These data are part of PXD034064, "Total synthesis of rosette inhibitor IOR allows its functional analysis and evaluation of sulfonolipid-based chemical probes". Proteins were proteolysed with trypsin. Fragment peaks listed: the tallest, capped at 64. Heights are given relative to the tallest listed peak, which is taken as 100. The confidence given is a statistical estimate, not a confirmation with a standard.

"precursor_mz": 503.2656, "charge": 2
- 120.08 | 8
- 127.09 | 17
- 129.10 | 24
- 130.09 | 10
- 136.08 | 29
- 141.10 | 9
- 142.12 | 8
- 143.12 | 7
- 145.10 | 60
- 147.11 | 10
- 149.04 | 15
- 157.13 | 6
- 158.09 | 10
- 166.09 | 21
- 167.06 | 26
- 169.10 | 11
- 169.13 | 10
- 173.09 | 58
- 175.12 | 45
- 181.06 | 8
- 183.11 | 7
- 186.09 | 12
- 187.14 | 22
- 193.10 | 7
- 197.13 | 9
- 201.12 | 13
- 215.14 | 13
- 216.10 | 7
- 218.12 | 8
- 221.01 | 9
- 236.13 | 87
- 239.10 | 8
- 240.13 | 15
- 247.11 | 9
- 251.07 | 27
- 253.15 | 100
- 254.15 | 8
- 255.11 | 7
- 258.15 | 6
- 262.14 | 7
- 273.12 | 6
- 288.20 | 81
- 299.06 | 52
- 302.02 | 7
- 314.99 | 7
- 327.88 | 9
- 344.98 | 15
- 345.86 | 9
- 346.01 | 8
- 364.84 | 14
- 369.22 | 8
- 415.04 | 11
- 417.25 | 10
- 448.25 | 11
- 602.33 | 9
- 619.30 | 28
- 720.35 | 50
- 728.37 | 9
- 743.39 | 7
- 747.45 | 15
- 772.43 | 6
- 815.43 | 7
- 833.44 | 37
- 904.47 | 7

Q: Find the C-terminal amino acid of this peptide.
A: Residue: arginine (R).

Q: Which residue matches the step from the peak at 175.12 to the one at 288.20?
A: Subtraction gives 113.08, which matches the residue mass of leucine or isoleucine (L/I) (113.08).

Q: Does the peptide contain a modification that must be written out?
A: Nope.

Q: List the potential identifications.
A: TALTSDEIR - 0.99

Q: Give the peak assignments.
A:
  145.10 a2
  158.09 y1-NH3
  173.09 b2
  175.12 y1
  288.20 y2
  417.25 y3
  619.30 y5
  720.35 y6
  815.43 y7-H2O
  833.44 y7
  904.47 y8

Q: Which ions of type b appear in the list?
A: b2.

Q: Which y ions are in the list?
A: y1, y2, y3, y5, y6, y7 and y8.

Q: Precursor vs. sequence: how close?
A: Theoretical m/z 503.2642; mass error +2.8 ppm.

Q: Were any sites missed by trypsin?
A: Missed cleavages: none.